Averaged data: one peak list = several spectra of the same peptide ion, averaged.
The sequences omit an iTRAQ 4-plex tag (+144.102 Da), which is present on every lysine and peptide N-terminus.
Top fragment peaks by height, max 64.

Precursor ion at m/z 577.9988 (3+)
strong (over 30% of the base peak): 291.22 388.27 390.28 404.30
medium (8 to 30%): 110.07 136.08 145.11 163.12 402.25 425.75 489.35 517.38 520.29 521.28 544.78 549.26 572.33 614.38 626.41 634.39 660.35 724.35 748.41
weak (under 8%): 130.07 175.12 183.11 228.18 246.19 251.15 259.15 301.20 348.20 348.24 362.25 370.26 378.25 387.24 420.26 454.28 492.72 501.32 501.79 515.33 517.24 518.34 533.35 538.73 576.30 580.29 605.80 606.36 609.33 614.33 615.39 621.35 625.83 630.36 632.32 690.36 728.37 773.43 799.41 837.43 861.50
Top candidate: NYVLNLNMHVVK (0.99)
Mods: only the fixed ones | Molecular formula: C73[13C]6H130N20[15N]2O19S | Theoretical neutral mass: 1730.9745 Da | Cleavages seen: 8 of 11
Explained peaks: {"y1": 291.22, "y2": 390.28, "Imm-H": 110.07, "y3": 489.35, "b3": 521.28, "intact tag": 145.11, "Imm-Y": 136.08, "y4": 626.41, "b5": 748.41, "parent-NH3³⁺": 572.33, "y9²⁺": 606.36, "b6": 861.50, "b1": 259.15}

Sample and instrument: Sample origin: Plasmodium falciparum. The data were collected using HCD fragmentation.